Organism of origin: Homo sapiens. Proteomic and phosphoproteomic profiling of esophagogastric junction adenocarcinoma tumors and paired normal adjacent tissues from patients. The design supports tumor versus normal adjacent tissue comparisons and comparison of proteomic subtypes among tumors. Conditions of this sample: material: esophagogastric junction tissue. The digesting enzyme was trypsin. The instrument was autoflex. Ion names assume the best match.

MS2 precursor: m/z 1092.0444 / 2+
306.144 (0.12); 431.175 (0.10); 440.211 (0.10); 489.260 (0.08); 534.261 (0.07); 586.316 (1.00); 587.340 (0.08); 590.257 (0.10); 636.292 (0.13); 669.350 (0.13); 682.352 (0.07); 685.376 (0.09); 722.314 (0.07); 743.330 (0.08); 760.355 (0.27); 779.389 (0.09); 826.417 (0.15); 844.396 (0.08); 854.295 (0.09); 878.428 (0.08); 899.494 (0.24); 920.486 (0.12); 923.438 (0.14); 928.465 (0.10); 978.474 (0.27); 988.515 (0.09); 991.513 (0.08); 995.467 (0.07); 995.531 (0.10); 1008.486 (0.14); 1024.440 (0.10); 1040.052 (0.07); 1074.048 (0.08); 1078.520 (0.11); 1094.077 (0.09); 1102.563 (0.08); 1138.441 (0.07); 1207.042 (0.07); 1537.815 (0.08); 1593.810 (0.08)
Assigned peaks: int(YAA) (306.144), int(PNVE) (440.211), y4 (489.260), y5 (586.316), b6 (590.257), y6 (685.376), b8 (760.355), b9 (923.438), y18^2 (978.474), y15 (1593.810)
Likeliest peptide: AVGTC[Carbamidomethyl]TGIYAAQAYAVPNVEK
Match confidence: 90%
Calculated mass: 2182.0729 Da; Bonds covered: 7 of 20; From protein: SLC35A4 upstream open reading frame protein (SLC35A4, L0R6Q1)